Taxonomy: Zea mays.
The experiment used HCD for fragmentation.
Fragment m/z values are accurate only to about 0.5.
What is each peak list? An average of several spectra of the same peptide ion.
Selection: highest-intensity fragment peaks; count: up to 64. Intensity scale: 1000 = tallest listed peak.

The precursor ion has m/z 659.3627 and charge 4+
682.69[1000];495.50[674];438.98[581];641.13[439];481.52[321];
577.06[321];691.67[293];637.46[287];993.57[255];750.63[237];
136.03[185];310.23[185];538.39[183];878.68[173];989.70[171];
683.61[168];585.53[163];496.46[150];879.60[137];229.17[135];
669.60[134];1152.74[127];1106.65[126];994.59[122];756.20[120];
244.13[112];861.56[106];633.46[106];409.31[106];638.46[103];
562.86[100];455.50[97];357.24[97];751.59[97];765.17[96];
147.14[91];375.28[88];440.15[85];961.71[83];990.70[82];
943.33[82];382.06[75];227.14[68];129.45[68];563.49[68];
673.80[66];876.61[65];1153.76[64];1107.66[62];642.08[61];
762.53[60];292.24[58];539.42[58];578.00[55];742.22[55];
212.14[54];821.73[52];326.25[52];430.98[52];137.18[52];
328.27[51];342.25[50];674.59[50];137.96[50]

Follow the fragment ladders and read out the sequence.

The neutral mass calculated from the precursor m/z 659.3627 and charge 4+ is 2633.422 Da.

y ladder from the C-terminus, baseline water + proton = 19.018:
y1 147.14: +128.12 = K/Q
y2 310.23: +163.09 = Y
y3 409.31: +99.08 = V
y4 538.39: +129.08 = E
y5 637.46: +99.07 = V
y6 750.63: +113.17 = L/I
y7 878.68: +128.05 = K/Q
y8 993.57: +114.89 = D
y9 1106.65: +113.08 = L/I
Taking the last y ion from MH+ leaves 1527.78 = a gap of unknown composition

Reading from the N-terminal end, the b series starts at a proton (1.007):
b ion 633.46: +632.45 = a gap of unknown composition
b ion 762.53: +129.07 = E
b ion 876.61: +114.08 = N
b ion 989.70: +113.09 = L/I
b ion 1152.74: +163.04 = Y

Given the precursor mass, the b ion at 1152.74 and the y ion at 1106.65 break bonds that are 376.05 apart: a gap of unknown composition

Result: {632.45}ENLY{376.05}LD(K/Q)LVEVY(K/Q), incomplete where a mass is shown. L is written for L/I.

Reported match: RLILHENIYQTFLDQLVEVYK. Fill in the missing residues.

Gap 632.45 -> RLILH (632.412)
Gap 376.05 -> QTF (376.175)
Peptide mass: 2633.422 Da (calculated).

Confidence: 99%
Peak annotations: 147.14 is y1, 292.24 is y2-H2O, 310.23 is y2, 382.06 is b6(2+), 409.31 is y3, 438.98 is b7(2+), 495.50 is b8(2+), 538.39 is y4, 539.42 is y4 M+1, 577.06 is b9(2+), 633.46 is b5, 637.46 is y5, 638.46 is y5 M+1, 641.13 is b10(2+), 682.69 is b11-H2O(2+), 691.67 is b11(2+), 742.22 is y12(2+), 750.63 is y6, 751.59 is y6 M+1, 756.20 is b12-H2O(2+), 762.53 is b6, 765.17 is b12(2+), 821.73 is b13(2+), 861.56 is y7-NH3, 876.61 is b7, 878.68 is y7, 943.33 is b15(2+), 961.71 is a8, 989.70 is b8, 990.70 is b8 M+1, 993.57 is y8, 994.59 is y8 M+1, 1106.65 is y9, 1107.66 is y9 M+1, 1152.74 is b9, 1153.76 is b9 M+1